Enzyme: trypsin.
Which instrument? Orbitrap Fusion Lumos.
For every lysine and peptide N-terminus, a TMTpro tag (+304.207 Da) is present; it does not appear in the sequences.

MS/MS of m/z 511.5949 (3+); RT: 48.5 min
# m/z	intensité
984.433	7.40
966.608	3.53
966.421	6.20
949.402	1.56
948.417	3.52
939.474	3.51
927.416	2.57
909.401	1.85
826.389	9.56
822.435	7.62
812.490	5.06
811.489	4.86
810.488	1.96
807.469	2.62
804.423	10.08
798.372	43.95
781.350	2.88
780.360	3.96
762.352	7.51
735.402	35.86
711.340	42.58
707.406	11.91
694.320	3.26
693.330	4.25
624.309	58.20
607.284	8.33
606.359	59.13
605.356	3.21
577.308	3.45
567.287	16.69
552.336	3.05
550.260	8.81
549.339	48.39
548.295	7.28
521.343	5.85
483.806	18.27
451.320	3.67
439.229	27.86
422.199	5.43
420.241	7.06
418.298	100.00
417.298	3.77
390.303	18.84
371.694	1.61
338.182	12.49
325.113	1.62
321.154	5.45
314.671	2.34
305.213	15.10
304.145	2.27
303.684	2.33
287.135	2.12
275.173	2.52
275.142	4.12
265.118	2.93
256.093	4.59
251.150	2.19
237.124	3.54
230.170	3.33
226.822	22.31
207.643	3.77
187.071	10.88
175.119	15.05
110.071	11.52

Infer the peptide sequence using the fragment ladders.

Precursor record: m/z 511.5949 | charge 3+ | neutral mass 1531.763 Da.

Stepping through the y ions from the C-terminus, beginning from water plus a proton (19.018):
y1 175.119: +156.101 = R
y2 338.182: +163.063 = Y
y3 439.229: +101.047 = T
y4 567.287: +128.058 = Q
y5 624.309: +57.022 = G
y6 711.340: +87.031 = S
y7 798.372: +87.032 = S
y8 927.416: +129.044 = E
y9 984.433: +57.017 = G
Delta mass, final y ion to intact peptide (MH+): 548.34 = maybe F + P, or L/I + M, after taking off the terminal +304.21; order not shown

b ions: N-terminus first, starting mass one proton (1.007):
b1 418.298: +417.291 = L/I with the terminal +304.21
b2 549.339: +131.041 = M
b3 606.359: +57.020 = G
b4 735.402: +129.043 = E
b5 822.435: +87.033 = S

Result: LMGESSGQTYR, 1531.763 Da (calculated). Caveat: nothing in these steps tells L from I.

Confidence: 0.99
Peak labels:
* 175.119 = y1
* 338.182 = y2
* 439.229 = y3
* 567.287 = y4
* 624.309 = y5
* 711.340 = y6
* 798.372 = y7
* 927.416 = y8
* 984.433 = y9
* 418.298 = b1
* 549.339 = b2
* 606.359 = b3
* 735.402 = b4
* 822.435 = b5
* 321.154 = y2-NH3
* 422.199 = y3-NH3
* 550.260 = y4-NH3
* 275.142 = y4-H2O^2
* 607.284 = y5-NH3
* 304.145 = y5-NH3^2
* 693.330 = y6-H2O
* 694.320 = y6-NH3
* 780.360 = y7-H2O
* 781.350 = y7-NH3
* 909.401 = y8-H2O
* 966.421 = y9-H2O
* 804.423 = b5-H2O
* 390.303 = a1
* 521.343 = a2
* 707.406 = a4
* 187.071 = int. GE
* 237.124 = int. TY-CO
* 265.118 = int. TY
* 287.135 = int. GQT
* 305.213 = cleaved tag